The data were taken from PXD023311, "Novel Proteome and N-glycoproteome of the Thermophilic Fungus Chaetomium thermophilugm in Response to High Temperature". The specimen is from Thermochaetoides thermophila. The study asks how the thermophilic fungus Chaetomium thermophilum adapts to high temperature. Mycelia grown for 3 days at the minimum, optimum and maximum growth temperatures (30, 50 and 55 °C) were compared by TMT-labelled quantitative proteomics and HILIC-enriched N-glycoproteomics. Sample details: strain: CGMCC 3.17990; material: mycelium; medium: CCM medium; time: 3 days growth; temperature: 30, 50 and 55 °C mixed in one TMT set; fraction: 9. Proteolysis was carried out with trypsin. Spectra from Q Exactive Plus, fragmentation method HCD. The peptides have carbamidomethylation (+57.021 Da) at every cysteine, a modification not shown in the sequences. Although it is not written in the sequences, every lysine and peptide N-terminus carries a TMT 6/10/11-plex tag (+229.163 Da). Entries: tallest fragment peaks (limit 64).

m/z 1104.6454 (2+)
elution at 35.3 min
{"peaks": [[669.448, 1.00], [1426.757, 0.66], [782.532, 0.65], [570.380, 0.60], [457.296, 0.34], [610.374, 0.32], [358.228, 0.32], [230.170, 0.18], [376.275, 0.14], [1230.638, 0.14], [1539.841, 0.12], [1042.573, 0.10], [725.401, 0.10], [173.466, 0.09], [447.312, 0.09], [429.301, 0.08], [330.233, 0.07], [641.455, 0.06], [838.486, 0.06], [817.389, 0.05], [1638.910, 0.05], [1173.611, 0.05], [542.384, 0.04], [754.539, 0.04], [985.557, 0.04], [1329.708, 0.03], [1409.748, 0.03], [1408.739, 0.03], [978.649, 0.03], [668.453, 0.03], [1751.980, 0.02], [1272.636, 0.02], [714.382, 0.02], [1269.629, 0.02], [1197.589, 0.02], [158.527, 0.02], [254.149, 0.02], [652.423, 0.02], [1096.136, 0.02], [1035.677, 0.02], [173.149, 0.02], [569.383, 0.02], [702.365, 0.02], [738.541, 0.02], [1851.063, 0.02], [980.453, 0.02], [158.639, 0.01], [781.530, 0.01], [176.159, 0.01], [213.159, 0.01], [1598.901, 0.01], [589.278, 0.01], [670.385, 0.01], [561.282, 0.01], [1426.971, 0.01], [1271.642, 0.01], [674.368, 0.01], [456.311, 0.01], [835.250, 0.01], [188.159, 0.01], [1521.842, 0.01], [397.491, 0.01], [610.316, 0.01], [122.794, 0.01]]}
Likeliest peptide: QVLVIPVGMGFLDYAK
Est. probability: 99%
Modifications: only the fixed ones; Molecular formula: C99[13C]8H172N20[15N]2O25S; Calculated monoisotopic mass: 2207.2794 Da; Error: -1.4 ppm; Intensity explained: 91%; Backbone bonds with an ion: 15 of 15; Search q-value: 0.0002; Protein match: threonine--tRNA ligase (CTHT_0048800, G0SB41); Taxon: Chaetomium thermophilum; Order not fixed by the main ion series: none
Labelled peaks: 376.275 [y(1)+ +K], 447.312 [y(2)+ +A], 610.374 [y(3)+ +Y], 725.401 [y(4)+ +D], 838.486 [y(5)+ +L], 985.557 [y(6)+ +F], 1042.573 [y(7)+ +G], 1173.611 [y(8)+ +M], 1230.638 [y(9)+ +G], 1329.708 [y(10)+ +V], 1426.757 [y(11)+ +P], 1539.841 [y(12)+ +I], 1638.910 [y(13)+ +V], 1751.980 [y(14)+ +L], 1851.063 [y(15)+ +V], 358.228 [b(1)+ +Q], 457.296 [b(2)+ +V], 570.380 [b(3)+ +L], 669.448 [b(4)+ +V], 782.532 [b(5)+ +I], 978.649 [b(7)+ +PV], 1035.677 [b(8)+ +G], 1598.901 [b(13)+], 1408.739 [y(11)-H2O+], 1521.842 [y(12)-H2O+], 652.423 [b(4)-NH3+], 330.233 [a(1)+], 429.301 [a(2)+], 542.384 [a(3)+], 641.455 [a(4)+], 754.539 [a(5)+], 1096.136 [p-NH3++], 213.159 [internal-VL], 254.149 [internal-PVG], 589.278 [internal-PVGMGF], 230.170 [whole tag], 1409.748 [y(11)-H2O+ iso1]